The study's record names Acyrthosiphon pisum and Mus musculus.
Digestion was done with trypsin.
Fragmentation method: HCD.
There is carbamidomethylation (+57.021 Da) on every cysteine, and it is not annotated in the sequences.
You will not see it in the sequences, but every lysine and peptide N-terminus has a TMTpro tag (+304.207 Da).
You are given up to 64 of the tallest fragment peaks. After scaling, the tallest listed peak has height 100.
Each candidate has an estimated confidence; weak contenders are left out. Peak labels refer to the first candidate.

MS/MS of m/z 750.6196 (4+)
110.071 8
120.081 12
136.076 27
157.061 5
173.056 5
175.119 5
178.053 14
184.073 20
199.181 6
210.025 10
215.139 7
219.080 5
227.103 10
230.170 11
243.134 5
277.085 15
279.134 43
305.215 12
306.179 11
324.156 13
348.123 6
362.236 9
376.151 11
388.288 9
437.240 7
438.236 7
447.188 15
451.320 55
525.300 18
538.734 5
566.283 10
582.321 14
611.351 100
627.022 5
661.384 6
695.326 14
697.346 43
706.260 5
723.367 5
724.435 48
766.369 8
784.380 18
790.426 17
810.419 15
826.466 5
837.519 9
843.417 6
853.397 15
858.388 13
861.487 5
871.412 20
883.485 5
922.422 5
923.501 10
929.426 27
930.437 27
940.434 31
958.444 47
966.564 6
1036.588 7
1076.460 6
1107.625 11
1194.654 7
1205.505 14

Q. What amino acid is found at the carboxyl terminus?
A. Residue: lysine (K).

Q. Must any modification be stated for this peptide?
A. Yes, the peptide bears oxidation on M16.

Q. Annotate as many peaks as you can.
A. 451.320 [y1]; 611.351 [y2]; 306.179 [y2²⁺]; 724.435 [y3]; 837.519 [y4]; 966.564 [y5]; 362.236 [b1]; 525.300 [b2]; 582.321 [b3]; 697.346 [b4]; 784.380 [b5]; 871.412 [b6]; 958.444 [b7]; 766.369 [b5-H2O]; 853.397 [b6-H2O]; 940.434 [b7-H2O]; 843.417 [a6]; 173.056 [internal GD]; 215.139 [internal EI-CO]; 219.080 [internal AM(ox)]; 227.103 [internal PE]; 243.134 [internal EI]; 277.085 [internal M(ox)E]; 324.156 [internal PPE]; 348.123 [internal AM(ox)E]; 437.240 [internal PPEI]; 566.283 [internal PPEIE]; 695.326 [internal PPEIEE]; 136.076 [immonium Y]; 305.215 [whole tag]

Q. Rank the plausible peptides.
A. GYGDSSSPPEIEEYAM(ox)ELLCK
Assignment confidence: 0.99

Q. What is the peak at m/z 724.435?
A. m/z 724.435 is due to y3, that is, the last 3 residues (LCK), charge 1+.

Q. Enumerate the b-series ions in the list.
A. b1, b2, b3, b4, b5, b6 and b7.

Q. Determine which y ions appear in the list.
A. y1, y2, y3, y4 and y5.

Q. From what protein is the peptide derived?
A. Bifunctional epoxide hydrolase 2 (Ephx2, P34914, Mus musculus), residues 293 to 313.